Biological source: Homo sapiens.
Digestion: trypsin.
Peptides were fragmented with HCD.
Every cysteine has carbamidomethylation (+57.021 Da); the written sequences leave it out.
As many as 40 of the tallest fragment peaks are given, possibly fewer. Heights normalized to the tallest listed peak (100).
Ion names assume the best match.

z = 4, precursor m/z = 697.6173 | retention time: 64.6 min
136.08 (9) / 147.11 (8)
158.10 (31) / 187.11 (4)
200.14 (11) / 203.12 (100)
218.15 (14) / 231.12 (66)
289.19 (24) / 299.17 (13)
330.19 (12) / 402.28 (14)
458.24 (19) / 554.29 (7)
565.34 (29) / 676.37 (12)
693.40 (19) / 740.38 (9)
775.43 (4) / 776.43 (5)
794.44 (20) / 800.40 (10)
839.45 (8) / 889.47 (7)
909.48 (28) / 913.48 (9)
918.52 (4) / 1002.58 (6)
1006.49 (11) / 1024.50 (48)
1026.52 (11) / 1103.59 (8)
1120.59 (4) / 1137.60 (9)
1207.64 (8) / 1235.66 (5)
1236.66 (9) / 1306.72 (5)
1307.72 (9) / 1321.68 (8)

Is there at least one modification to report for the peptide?
Modifications to report: none.

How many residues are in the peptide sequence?
A total of 25 residues.

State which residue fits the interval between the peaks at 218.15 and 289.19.
Gap: 71.04 | Match: alanine (A) | Residue mass: 71.04

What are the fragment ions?
| m/z | ion |
|---|---|
| 147.11 | y1 |
| 218.15 | y2 |
| 289.19 | y3 |
| 402.28 | y4 |
| 565.34 | y5 |
| 693.40 | y6 |
| 794.44 | y7 |
| 909.48 | y8 |
| 1024.50 | y9 |
| 1137.60 | y10 |
| 1120.59 | y20^2 |
| 231.12 | b2 |
| 330.19 | b3 |
| 200.14 | y2-H2O |
| 676.37 | y6-NH3 |
| 776.43 | y7-H2O |
| 1006.49 | y9-H2O |
| 203.12 | a2 |
| 187.11 | int VS |
| 299.17 | int IAN |
| 136.08 | immonium Y |

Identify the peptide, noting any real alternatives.
1) MVVSMTLGLHPWIANIDDTQYLAAK [99%]

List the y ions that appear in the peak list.
y1, y2, y3, y4, y5, y6, y7, y8, y9, y10 and y20.

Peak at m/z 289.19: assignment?
m/z 289.19 is y3: the last 3 residues (AAK), charge 1+.

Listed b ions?
b2 and b3.

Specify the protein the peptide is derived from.
Beta-Ala-His dipeptidase (CNDP1, Q96KN2), residues 407 to 431.